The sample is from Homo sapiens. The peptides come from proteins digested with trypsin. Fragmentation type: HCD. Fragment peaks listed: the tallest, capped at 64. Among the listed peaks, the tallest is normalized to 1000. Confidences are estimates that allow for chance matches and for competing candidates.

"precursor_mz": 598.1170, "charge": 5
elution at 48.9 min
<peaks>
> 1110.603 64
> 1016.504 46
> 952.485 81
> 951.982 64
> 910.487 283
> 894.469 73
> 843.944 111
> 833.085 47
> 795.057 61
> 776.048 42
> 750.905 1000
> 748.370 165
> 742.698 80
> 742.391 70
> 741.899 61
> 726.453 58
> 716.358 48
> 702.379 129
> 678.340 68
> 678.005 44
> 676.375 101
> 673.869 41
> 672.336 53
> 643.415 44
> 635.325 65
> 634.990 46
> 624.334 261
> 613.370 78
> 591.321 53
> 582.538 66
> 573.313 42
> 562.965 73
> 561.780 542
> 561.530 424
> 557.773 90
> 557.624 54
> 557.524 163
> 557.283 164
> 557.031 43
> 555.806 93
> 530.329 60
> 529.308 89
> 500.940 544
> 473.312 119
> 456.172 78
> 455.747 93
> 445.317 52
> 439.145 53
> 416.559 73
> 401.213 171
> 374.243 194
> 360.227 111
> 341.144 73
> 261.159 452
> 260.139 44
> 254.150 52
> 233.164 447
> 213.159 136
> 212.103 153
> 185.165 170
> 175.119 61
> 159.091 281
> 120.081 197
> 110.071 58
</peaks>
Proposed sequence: IFLVLGTPNEDTWPGVHSLPHFKPER [99%]
Modifications: none | Share of listed intensity explained: 76% | From protein: Cyclin-dependent kinase 14 (CDK14, O94921) | Neutral mass: 2985.549 Da | Order not shown by the fragments: I1-F2, L5-G6, P8-N9, S18-L19, P20-H21, P24-E25
Peak annotations:
| m/z | ion |
|---|---|
| 750.905 | y13(2+) |
| 500.940 | y13(3+) |
| 261.159 | b2 |
| 233.164 | a2 |
| 910.487 | y7 |
| 159.091 | Imm-W |
| 624.334 | y10(2+) |
| 120.081 | Imm-F |
| 374.243 | b3 |
| 401.213 | y3 |
| 185.165 | LV-CO internal |
| 748.370 | y19(3+) |
| 212.103 | PN internal |
| 213.159 | LV internal |
| 702.379 | y12(2+) |
| 473.312 | b4 |
| 360.227 | FLV internal |
| 843.944 | y14(2+) |
| 676.375 | y5 |
| 455.747 | y7(2+) |
| 555.806 | y9(2+) |
| 529.308 | y4 |
| 952.485 | y16(2+) M+1 |
| 456.172 | PNED internal |
| 894.469 | y15(2+) |
| 562.965 | y14(3+) |
| 416.559 | y10(3+) |
| 341.144 | PNE internal |
| 742.391 | y13-NH3(2+) |
| 678.340 | y17(3+) M+1 |
| 635.325 | y16(3+) M+1 |
| 951.982 | y16(2+) |
| 1110.603 | y9 |
| 741.899 | y13-H2O(2+) |
| 175.119 | y1 |
| 726.453 | b7-H2O |
| 110.071 | Imm-H |
| 591.321 | PGVHSL internal |
| 254.150 | PGV internal |
| 445.317 | a4 |
| 634.990 | y16(3+) |
| 1016.504 | y17(2+) |
| 678.005 | y17(3+) |
| 643.415 | b6 |
| 673.869 | y11(2+) |